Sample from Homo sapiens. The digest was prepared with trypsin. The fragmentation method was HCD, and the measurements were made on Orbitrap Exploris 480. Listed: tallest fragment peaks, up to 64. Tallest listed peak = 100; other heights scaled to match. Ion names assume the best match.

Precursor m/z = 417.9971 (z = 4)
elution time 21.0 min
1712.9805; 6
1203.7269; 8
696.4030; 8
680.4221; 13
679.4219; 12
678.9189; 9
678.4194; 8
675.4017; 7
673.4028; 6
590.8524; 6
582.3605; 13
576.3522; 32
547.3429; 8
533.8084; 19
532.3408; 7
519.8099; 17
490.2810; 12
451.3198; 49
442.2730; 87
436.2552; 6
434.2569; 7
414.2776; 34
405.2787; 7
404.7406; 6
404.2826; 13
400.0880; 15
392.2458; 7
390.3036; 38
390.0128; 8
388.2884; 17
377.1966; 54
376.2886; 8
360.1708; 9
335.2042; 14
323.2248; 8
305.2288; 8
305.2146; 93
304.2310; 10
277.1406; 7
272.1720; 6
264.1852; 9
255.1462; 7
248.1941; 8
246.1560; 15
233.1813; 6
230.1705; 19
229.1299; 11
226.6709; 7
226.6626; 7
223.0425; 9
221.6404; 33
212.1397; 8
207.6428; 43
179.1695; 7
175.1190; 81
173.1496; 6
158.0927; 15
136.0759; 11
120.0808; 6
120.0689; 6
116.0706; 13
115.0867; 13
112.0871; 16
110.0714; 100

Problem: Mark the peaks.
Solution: y1 (175.1190), y2 (246.1560), y3 (377.1966), y4 (490.2810), b1 (404.2826), b2 (532.3408), b3^2+ (335.2042), b7^2+ (533.8084), y1-NH3 (158.0927), y2-NH3 (229.1299), y3-NH3 (360.1708), b4-NH3^2+ (404.7406), a1 (376.2886), imm H (110.0714), imm R-NH3 (112.0871), cleaved tag (305.2146)

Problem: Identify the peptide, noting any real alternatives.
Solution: (tmtpro)-VQHRPSGLIMAR, probability 0.99